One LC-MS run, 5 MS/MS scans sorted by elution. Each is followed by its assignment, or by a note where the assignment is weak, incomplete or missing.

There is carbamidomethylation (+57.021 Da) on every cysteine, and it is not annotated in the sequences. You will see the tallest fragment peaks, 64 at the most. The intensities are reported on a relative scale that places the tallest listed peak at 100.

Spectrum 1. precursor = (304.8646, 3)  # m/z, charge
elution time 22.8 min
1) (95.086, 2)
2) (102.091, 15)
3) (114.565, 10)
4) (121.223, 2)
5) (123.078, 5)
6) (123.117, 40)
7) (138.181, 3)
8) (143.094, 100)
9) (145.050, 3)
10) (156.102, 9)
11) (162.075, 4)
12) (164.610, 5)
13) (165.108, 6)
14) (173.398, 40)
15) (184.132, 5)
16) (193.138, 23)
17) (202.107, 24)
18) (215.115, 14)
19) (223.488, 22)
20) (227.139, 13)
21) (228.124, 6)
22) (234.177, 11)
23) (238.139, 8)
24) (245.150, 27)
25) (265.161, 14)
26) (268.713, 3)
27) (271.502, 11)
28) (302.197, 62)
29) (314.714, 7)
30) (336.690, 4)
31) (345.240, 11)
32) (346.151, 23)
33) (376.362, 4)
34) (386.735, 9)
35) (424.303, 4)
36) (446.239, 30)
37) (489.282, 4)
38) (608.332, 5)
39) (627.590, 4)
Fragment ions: no ion series assigned
Candidate: unassigned

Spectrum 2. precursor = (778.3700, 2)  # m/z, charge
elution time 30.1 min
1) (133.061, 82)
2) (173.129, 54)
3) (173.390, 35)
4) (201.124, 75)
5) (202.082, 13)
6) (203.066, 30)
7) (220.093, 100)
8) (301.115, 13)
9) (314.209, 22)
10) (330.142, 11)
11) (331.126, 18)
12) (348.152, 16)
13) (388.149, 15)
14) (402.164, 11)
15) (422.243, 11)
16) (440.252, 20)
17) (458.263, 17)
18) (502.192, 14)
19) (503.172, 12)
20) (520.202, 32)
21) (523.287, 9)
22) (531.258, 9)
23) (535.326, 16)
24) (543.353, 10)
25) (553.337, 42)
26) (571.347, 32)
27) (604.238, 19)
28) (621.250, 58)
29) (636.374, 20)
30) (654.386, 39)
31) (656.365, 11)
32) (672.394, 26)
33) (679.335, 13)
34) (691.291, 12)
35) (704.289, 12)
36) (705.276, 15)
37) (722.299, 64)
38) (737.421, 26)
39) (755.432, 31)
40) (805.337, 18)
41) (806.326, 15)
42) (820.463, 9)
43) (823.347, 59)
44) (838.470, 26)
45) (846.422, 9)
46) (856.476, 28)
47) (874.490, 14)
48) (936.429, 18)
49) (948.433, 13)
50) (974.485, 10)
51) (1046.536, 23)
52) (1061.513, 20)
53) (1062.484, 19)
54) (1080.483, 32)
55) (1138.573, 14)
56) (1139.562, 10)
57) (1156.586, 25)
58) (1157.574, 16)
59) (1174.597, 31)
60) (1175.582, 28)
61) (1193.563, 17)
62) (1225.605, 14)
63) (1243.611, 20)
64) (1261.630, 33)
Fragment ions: no ion series assigned
Candidate: not identified

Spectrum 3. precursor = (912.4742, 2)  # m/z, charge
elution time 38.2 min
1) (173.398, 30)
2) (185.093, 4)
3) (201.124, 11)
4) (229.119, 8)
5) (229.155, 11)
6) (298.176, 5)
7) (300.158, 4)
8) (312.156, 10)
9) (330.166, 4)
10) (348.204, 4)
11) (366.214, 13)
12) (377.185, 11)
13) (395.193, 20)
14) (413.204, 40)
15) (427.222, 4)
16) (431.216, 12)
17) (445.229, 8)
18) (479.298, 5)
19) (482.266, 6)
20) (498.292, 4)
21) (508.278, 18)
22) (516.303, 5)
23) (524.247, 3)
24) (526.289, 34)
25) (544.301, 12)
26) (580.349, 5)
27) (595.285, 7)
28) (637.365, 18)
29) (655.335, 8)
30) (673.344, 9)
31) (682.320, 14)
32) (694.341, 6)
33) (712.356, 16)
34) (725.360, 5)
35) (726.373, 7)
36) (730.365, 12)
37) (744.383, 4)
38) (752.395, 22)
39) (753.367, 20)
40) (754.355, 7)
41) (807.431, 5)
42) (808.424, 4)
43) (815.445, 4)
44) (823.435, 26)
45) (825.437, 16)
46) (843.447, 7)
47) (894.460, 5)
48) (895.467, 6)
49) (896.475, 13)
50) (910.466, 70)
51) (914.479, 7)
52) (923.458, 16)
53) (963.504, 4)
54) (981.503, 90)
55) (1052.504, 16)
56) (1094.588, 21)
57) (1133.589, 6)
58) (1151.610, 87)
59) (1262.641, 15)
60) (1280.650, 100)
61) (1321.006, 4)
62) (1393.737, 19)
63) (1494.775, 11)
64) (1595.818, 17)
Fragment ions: no ion series assigned
Candidate: unknown

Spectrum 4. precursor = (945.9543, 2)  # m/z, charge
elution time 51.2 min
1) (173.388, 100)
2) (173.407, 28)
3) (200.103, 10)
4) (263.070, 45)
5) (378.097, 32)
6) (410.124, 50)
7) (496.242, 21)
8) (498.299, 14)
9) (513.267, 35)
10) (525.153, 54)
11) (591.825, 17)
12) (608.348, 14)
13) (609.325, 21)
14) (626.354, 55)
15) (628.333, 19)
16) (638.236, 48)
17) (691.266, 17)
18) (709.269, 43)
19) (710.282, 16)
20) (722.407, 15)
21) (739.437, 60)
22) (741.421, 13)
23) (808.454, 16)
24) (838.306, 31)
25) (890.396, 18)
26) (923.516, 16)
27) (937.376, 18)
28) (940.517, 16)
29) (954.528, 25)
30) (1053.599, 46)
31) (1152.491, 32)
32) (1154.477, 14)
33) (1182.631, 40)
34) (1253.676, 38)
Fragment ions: no ion series assigned
Candidate: no confident match

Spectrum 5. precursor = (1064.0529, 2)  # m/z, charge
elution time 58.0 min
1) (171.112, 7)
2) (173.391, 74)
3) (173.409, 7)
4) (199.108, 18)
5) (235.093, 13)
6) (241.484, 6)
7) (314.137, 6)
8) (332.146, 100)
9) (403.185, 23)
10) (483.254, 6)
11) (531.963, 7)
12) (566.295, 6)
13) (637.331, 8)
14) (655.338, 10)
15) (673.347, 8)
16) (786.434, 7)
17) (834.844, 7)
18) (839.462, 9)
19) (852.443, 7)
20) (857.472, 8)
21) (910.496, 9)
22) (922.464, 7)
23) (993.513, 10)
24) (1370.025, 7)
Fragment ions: no ion series assigned
Candidate: not identified

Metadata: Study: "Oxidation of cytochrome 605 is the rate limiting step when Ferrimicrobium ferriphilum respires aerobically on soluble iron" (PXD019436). The sample is from Ferrimicrobium acidiphilum DSM 19497. Experimental condition: run type: fraction series; strain: DSM 19497; material: cells; fraction: basic reverse phase fraction 08. Proteolysis was carried out with trypsin. These are HCD spectra acquired on Orbitrap Fusion.